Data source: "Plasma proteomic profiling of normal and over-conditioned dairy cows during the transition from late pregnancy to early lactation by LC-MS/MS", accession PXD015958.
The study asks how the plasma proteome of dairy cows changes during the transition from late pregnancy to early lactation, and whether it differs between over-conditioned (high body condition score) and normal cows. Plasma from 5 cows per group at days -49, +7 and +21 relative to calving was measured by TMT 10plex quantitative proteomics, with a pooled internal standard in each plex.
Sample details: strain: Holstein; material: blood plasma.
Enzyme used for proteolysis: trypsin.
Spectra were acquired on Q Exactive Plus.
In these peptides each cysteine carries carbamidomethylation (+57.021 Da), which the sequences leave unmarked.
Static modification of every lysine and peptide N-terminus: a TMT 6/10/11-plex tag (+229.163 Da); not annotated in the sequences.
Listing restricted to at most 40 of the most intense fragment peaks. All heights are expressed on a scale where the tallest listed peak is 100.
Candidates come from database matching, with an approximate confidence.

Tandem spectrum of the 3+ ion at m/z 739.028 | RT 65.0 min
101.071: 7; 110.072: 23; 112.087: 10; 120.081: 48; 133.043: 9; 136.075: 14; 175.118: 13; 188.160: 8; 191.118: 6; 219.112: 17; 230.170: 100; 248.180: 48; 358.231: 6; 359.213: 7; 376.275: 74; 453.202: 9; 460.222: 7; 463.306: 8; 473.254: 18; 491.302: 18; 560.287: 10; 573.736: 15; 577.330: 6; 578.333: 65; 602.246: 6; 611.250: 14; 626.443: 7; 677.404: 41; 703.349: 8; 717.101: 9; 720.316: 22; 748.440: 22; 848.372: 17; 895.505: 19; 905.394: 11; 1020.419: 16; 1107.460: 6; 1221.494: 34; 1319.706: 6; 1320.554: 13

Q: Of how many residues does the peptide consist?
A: 17 residues long.

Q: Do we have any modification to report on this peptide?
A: None.

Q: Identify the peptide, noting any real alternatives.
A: {"QDSCQGDSGGVFAVSDK": "99%"}

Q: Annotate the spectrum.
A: 101.07 immonium Q | 120.08 immonium F | 133.04 immonium C(cam) | 191.12 int. FA-CO | 219.11 int. FA | 230.17 whole tag | 358.23 b1 | 376.28 y1 | 473.25 b2 | 491.30 y2 | 560.29 b3 | 578.33 y3 | 677.40 y4 | 720.32 b4 | 748.44 y5 | 848.37 b5 | 895.51 y6 | 905.39 b6 | 1020.42 b7 | 1107.46 b8 | 1221.49 b10 | 1320.55 b11

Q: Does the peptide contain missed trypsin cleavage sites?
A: There are none.